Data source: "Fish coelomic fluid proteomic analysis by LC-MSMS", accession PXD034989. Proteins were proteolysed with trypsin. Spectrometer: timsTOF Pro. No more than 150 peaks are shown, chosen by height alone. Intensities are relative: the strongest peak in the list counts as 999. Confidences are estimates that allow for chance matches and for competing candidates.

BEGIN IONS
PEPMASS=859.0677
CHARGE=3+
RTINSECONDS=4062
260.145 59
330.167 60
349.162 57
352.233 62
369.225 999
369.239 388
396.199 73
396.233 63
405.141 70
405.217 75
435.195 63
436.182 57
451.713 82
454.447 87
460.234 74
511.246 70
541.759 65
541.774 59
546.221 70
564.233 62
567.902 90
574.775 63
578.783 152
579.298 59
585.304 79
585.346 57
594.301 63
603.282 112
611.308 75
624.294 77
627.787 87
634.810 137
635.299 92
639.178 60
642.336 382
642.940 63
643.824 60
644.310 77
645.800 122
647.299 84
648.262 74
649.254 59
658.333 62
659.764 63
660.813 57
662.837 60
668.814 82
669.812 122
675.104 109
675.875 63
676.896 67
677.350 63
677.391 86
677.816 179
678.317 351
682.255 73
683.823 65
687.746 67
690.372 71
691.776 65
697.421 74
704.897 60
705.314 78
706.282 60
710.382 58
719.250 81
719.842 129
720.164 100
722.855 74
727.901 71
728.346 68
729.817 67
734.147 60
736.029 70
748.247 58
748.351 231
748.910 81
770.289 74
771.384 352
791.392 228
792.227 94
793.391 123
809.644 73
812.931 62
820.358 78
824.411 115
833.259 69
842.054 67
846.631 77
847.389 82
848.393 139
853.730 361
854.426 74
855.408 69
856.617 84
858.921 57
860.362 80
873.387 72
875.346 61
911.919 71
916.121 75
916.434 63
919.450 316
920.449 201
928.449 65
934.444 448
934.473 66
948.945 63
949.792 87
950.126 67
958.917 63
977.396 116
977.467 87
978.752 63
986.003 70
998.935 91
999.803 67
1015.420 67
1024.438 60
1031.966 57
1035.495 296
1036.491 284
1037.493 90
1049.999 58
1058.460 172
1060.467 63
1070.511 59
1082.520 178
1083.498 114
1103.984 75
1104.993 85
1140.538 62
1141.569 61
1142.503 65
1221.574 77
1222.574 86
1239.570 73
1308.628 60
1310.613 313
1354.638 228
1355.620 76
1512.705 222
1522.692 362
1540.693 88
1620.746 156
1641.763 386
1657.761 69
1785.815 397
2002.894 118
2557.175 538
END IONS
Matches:
1. KFTGDEIQYGQSWTYEC(+57.02)LPPR (99%)
Calculated mass: 2574.1849 Da
Precursor error: -1.4 ppm
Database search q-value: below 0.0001
Observed mass: 2574.181 Da
Peak identities:
* 369.23 = y3
* 934.44 = y7
* 1641.76 = b14
* 642.34 = y5
* 1522.69 = b13-H2O
* 771.38 = y6
* 678.32 = b6
* 919.45 = b8
* 1035.50 = y8
* 1036.49 = y8 M+1
* 791.39 = b7
* 1354.64 = b12
* 1512.71 = a13
* 920.45 = b8 M+1
* 677.82 = b12^2
* 1082.52 = b9
* 645.80 = y10-H2O^2
* 1037.49 = y8 M+2
* 1540.69 = b13
* 1222.57 = y9 M+1
* 451.71 = b8-NH3^2
* 668.81 = b12-H2O^2
* 820.36 = y13-NH3^2
* 1221.57 = y9
* 1103.98 = b18^2
* 460.23 = b8^2
* 396.20 = b7^2
* 541.76 = b9^2
* 916.43 = y7-H2O
* 958.92 = b16-NH3^2
* 1308.63 = y10
* 436.18 = int YGQS